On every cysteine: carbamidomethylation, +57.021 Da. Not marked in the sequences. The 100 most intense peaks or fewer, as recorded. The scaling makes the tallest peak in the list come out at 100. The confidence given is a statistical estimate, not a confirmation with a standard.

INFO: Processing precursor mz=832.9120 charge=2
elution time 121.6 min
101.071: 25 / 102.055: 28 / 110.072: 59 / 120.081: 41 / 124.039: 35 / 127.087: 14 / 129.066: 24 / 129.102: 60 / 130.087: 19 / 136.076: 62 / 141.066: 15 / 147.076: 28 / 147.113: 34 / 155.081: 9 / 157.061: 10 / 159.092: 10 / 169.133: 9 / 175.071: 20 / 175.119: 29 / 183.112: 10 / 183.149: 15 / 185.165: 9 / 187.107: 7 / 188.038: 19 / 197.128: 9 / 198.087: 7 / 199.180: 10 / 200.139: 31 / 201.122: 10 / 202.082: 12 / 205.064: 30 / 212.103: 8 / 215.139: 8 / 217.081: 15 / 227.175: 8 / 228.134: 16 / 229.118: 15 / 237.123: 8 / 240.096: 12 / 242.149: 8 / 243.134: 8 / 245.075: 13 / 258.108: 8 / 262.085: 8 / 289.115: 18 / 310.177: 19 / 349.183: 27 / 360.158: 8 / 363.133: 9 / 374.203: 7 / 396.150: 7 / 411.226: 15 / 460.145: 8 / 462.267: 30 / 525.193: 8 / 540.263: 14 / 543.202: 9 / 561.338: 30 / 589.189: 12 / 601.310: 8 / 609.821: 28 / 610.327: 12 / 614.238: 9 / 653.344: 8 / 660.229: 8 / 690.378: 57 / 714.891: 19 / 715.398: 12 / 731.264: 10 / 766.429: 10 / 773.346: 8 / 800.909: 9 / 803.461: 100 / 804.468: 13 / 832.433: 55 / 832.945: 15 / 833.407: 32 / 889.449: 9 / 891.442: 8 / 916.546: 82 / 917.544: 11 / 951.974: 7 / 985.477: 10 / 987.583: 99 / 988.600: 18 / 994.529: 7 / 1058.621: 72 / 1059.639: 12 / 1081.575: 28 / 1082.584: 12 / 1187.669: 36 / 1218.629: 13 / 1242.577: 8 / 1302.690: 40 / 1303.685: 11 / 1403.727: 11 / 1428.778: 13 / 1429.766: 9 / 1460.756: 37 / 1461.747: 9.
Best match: GM(ox)GTDEAAIIEVLSSR - 99%
PTMs: oxidation on M2; Chemical formula: C68H117N19O27S; Monoisotopic mass: 1663.8087 Da; Intensity explained: 42%; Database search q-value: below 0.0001; Protein match: Annexin A13 (Anxa13, Q99JG3); Residues: 30-45; Precursor neutral mass: 1663.809 Da; Order not fixed by the main ion series: G1-M2
Marked peaks:
102.055	imm E
141.066	b2-CH4SO
175.119	y1
198.087	b3-CH4SO
205.064	b2
262.085	b3
349.183	y3
363.133	b4
460.145	b5-H2O
462.267	y4
543.202	b6-CH4SO
561.338	y5
589.189	b6-H2O
614.238	b7-CH4SO
660.229	b7-H2O
690.378	y6
731.264	b8-H2O
800.909	p-CH4SO^2+
803.461	y7
804.468	y7 M+1
916.546	y8
917.544	y8 M+1
987.583	y9
1058.621	y10
1187.669	y11
1302.690	y12
1303.685	y12 M+1
1403.727	y13
1460.756	y14
Probable second peptide in the scan: SSNLDEQQELVERDDEKQLMDVEPIHSDILLETYK, charge 5, m/z 832.61; its peaks: y1 147.113, b2 175.071, b3 289.115, y2 310.177, y3 411.226, y4 540.263, y6 766.429, y9 1081.575, y10 1218.629, y12 1428.778

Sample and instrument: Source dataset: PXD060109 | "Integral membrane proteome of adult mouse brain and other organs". The sample material stems from Mus musculus. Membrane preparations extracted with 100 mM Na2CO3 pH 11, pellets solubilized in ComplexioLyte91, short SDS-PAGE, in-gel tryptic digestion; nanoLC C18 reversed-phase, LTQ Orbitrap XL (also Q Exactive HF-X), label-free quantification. The sample: genotype: wild type; material: intestine; extract: integral membrane fraction (carbonate-extracted); time: adult. Protein digestion was performed with trypsin.